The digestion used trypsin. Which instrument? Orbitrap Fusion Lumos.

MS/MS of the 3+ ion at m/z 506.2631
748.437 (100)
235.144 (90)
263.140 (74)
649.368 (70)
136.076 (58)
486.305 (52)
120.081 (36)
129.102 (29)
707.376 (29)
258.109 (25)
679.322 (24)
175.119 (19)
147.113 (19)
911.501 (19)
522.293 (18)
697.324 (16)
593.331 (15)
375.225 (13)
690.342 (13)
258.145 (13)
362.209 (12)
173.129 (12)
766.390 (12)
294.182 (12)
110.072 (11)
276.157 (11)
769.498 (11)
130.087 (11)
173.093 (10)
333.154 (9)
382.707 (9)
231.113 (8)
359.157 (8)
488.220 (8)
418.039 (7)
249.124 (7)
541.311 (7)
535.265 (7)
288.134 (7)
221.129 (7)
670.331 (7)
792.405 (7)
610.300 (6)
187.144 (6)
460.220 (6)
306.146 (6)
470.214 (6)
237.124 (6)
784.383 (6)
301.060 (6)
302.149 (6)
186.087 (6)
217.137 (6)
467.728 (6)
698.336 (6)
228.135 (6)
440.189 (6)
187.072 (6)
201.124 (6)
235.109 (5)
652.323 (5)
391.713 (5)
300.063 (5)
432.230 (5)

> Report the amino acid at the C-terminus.
The residue is lysine (K).

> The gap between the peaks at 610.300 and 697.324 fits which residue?
The two peaks differ by 87.024; this matches serine (S), residue mass 87.032.

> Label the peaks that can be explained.
147.11 -> y1; 276.16 -> y2; 375.23 -> y3; 522.29 -> y4; 593.33 -> y5; 707.38 -> y6; 440.19 -> b4; 610.30 -> b6; 697.32 -> b7; 129.10 -> y1-H2O; 130.09 -> y1-NH3; 258.15 -> y2-H2O; 690.34 -> y6-NH3; 535.27 -> b5-H2O; 679.32 -> b7-H2O; 792.41 -> b8-H2O; 333.15 -> int. NAF; 110.07 -> immonium H; 120.08 -> immonium F

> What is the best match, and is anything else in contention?
* SQHSIGSLNAFVEK | 0.99
Probably co-isolated: VYVYPTLR/2 at m/z 505.79, with 175.12 -> y1; 263.14 -> b2; 362.21 -> b3; 486.31 -> y4; 649.37 -> y5; 748.44 -> y6; 911.50 -> y7